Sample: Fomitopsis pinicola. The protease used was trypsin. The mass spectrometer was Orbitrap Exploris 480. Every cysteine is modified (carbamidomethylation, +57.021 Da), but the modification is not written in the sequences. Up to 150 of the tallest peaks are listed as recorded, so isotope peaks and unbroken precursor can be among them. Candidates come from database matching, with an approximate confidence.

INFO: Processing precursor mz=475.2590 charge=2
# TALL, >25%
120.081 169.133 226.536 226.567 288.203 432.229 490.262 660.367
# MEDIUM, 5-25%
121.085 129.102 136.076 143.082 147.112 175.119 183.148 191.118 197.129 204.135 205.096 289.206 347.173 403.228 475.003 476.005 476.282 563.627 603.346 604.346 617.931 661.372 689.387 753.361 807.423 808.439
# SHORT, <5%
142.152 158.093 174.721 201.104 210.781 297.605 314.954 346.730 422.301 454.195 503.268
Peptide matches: {"AAFGISDLR": "very high, 99%"}
Modifications: none
Elemental formula: C42H68N12O13
Precursor error: +0.6 ppm
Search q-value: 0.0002
Protein match: Band 7 domain-containing protein (FOMPIDRAFT_1049291, S8E828)
Observed mass: 948.503 Da
Residues the ladder does not order: none
Ion assignments: 175.12 -> y1 | 288.20 -> y2 | 403.23 -> y3 | 490.26 -> y4 | 603.35 -> y5 | 660.37 -> y6 | 143.08 -> b2 | 347.17 -> b4 | 158.09 -> y1-NH3 | 205.10 -> int(FG) | 120.08 -> imm. F | 121.09 -> imm. F iso1 | 289.21 -> y2 iso1 | 604.35 -> y5 iso1 | 661.37 -> y6 iso1